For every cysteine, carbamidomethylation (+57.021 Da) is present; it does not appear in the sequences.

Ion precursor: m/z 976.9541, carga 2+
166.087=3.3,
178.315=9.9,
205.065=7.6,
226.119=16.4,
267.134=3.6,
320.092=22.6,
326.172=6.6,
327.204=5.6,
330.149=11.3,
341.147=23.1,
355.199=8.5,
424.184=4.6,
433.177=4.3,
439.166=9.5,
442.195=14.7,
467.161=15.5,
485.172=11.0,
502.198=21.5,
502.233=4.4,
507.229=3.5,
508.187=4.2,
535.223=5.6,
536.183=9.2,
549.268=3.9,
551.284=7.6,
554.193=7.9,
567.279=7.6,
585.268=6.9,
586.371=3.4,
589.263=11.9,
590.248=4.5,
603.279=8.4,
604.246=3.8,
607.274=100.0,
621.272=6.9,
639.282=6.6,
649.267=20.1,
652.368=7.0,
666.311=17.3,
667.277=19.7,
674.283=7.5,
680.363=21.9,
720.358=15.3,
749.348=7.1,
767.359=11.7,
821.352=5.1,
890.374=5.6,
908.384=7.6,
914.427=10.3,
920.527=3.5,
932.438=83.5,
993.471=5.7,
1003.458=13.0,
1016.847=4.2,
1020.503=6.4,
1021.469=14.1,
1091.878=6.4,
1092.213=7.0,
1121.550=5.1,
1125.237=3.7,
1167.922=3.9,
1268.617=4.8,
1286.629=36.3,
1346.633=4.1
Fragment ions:
y1: 166.087
y2: 267.134
y5: 607.274
y6: 720.358
y8: 932.438
y12: 1286.629
b2: 205.065
b3: 320.092
b4: 467.161
b5: 554.193
b6: 667.277
b9: 908.384
b10: 1021.469
b13: 1346.633
y5-H2O: 589.263
y5-NH3: 590.248
y8-H2O: 914.427
y12-H2O: 1268.617
b5-H2O: 536.183
b6-CH4SO: 603.279
b6-H2O: 649.267
b9-H2O: 890.374
b10-H2O: 1003.458
a4: 439.166
a6: 639.282
a10: 993.471
internal PQ: 226.119
internal IPD: 326.172
internal PQD: 341.147
internal IPSG: 355.199
internal PQDT: 442.195
internal PDLPQ: 551.284
internal PSGIPD: 567.279
internal PDLPQD: 666.311
Likeliest peptide: M(ox)GN(deam)FSIPSGIPDLPQDTF 98%
Theoretical neutral mass: 1951.8873 Da; Backbone bonds with an ion: 11 of 17

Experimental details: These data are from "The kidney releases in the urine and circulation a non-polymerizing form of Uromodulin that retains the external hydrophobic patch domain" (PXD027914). This sample is of Homo sapiens origin. Cleavage enzyme: chymotrypsin. Fragmentation mode: HCD.